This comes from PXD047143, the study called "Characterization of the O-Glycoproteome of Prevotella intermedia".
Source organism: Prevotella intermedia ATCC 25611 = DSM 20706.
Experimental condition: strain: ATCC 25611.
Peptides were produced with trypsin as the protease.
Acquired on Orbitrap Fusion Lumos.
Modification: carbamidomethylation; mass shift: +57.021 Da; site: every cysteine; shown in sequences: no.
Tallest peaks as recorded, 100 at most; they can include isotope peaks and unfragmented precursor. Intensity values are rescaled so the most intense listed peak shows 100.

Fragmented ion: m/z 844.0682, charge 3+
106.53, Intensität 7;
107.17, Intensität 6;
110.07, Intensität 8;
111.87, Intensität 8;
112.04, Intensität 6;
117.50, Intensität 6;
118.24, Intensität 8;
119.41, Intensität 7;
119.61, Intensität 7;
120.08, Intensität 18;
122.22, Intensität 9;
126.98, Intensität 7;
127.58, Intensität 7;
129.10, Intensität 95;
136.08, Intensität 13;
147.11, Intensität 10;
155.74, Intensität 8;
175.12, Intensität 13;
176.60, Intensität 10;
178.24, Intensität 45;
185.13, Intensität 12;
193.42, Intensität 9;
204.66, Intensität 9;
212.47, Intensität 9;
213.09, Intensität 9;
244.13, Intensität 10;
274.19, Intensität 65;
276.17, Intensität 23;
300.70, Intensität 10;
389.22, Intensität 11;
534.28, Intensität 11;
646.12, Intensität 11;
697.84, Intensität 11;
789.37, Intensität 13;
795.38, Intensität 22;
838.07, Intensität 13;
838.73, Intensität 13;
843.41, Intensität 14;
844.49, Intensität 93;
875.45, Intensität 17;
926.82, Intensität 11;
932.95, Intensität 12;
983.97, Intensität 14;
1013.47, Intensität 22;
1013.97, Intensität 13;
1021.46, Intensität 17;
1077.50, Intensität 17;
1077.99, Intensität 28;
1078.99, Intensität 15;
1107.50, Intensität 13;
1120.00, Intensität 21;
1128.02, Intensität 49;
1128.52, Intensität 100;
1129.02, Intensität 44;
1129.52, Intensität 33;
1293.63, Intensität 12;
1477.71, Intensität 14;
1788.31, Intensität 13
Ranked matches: {"FKTECDEIIANRYDSALDDVR": "probable"}
Modifications: only the fixed ones | Formula: C107H168N30O39S | Theoretical neutral mass: 2529.1806 Da | Precursor error: +0.9 ppm | Explained intensity: 42% | Backbone bonds with an ion: 9 of 20 | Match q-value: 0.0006 | Observed mass: 2529.183 Da | Order taken from the database: F1-K2, E4-C5, E7-I9, A10-R12, Y13-D18
Peaks accounted for:
120.08	Imm-F
136.08	Imm-Y
175.12	y1
274.19	y2
276.17	b2
389.22	y3
697.84	y12++
838.07	parent-H2O+++
875.45	y15++
932.95	y16++
1077.50	y18++
1120.00	b19-H2O++
1128.02	y19++
1128.52	y19++ M+1
1129.02	y19++ M+2
1129.52	y19++ M+3
1477.71	b12